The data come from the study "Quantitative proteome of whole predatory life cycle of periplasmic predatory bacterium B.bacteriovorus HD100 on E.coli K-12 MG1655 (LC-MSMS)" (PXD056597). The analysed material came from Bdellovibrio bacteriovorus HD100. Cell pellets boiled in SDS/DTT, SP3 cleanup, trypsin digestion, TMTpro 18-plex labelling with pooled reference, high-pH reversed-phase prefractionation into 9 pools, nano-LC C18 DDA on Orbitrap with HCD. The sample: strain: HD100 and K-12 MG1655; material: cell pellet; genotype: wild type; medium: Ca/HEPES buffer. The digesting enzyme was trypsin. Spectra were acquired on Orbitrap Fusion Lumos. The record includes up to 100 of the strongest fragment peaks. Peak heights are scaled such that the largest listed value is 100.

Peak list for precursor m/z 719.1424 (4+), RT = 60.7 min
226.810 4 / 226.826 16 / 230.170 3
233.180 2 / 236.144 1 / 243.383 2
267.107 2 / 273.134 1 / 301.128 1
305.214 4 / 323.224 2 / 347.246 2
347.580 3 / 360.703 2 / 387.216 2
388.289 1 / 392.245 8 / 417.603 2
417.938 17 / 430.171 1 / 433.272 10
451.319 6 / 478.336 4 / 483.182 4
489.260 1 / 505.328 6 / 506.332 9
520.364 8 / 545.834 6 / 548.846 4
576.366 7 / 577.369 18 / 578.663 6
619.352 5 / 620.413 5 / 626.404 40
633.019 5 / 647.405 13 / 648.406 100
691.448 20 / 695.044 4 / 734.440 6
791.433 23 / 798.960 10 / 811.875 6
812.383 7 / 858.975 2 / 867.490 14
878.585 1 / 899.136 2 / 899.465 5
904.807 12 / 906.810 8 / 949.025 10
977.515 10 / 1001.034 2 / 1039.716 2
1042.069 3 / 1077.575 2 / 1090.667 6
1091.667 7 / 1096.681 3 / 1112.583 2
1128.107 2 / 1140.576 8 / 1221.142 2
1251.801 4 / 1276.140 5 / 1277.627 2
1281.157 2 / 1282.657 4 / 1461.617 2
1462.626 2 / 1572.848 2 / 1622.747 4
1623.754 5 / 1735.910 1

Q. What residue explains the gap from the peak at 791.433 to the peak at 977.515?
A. Gap: 186.082 | Match: tryptophan (W) | Residue mass: 186.079

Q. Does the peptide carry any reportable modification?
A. Yep: a TMTpro tag on the N-terminus, a TMTpro tag on K13 and a TMTpro tag on K14.

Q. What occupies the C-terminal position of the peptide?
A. Arginine, R.

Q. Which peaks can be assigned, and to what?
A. y3 = 1039.72 | y3 2+ = 520.36 | y3 3+ = 347.25 | y5 = 1251.80 | y5 2+ = 626.40 | y5 3+ = 417.94 | y7 2+ = 734.44 | y8 2+ = 798.96 | y9 2+ = 867.49 | y9 3+ = 578.66 | y10 2+ = 949.03 | y10 3+ = 633.02 | y11 2+ = 1042.07 | y11 3+ = 695.04 | y12 2+ = 1077.58 | y13 2+ = 1128.11 | y14 2+ = 1221.14 | b1 = 433.27 | b2 = 619.35 | b4 = 791.43 | b5 = 977.52 | b6 = 1140.58 | b7 = 1277.63 | b10 = 1622.75 | b10 2+ = 811.88 | y9-NH3 2+ = 858.98 | a6 = 1112.58 | internal-YHE = 430.17 | internal-HETD = 483.18 | tag ion = 305.21 | b10 2+ iso1 = 812.38 | b10 iso1 = 1623.75

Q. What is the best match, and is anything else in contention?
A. (+304.21)-QWTAWYHETDPDK(+304.21)K(+304.21)R
Match confidence: almost certain, 99%

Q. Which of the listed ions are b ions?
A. b1, b2, b4, b5, b6, b7 and b10.

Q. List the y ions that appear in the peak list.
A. y3, y5, y7, y8, y9, y10, y11, y12, y13 and y14.

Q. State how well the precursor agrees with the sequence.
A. The error is -1.3 ppm relative to the theoretical m/z of 719.1433.